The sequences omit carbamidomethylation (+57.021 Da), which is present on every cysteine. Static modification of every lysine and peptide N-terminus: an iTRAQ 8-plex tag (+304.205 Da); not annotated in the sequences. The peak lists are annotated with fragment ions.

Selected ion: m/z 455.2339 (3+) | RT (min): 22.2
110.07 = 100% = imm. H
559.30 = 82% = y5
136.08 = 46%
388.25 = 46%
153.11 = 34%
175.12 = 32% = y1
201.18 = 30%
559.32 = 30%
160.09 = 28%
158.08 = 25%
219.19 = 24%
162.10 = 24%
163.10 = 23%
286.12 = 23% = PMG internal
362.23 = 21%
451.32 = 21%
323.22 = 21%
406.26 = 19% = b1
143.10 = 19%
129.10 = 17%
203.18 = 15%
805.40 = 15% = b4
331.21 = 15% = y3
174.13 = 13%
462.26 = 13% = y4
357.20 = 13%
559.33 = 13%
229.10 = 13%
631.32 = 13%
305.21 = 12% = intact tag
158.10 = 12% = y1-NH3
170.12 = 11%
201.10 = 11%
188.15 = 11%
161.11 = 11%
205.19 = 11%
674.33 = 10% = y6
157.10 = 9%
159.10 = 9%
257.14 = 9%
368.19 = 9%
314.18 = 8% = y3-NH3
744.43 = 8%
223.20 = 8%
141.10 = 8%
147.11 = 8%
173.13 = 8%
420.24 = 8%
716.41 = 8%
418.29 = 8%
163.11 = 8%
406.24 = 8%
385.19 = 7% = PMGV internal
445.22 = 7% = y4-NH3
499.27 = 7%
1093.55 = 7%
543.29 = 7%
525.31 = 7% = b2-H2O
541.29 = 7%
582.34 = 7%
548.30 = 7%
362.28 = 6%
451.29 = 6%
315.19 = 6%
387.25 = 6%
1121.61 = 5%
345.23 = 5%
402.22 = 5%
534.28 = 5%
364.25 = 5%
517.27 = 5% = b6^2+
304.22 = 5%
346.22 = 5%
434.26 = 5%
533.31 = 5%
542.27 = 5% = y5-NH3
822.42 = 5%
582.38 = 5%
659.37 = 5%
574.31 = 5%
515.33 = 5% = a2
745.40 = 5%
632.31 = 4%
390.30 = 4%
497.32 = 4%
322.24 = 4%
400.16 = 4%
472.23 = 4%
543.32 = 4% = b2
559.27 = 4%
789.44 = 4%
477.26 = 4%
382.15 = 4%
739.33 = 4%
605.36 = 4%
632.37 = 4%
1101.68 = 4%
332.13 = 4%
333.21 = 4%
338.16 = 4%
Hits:
* THFDPMGVR, 0.90
Modifications: only the fixed ones | Monoisotopic mass: 1362.7021 Da | Mass error: -16.3 ppm | Share of listed intensity explained: 31% | Source protein: tRNA (guanine(27)-N(2))-dimethyltransferase (TRMT1L, A0ABI7WLG7) | Position in protein: 661-669 | Organism: Felis catus | Order taken from the database: G7-V8

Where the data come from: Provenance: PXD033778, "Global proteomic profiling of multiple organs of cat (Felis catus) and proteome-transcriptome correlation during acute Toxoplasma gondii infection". The sample comes from Felis catus. The protease here was trypsin. MS used: TripleTOF 5600.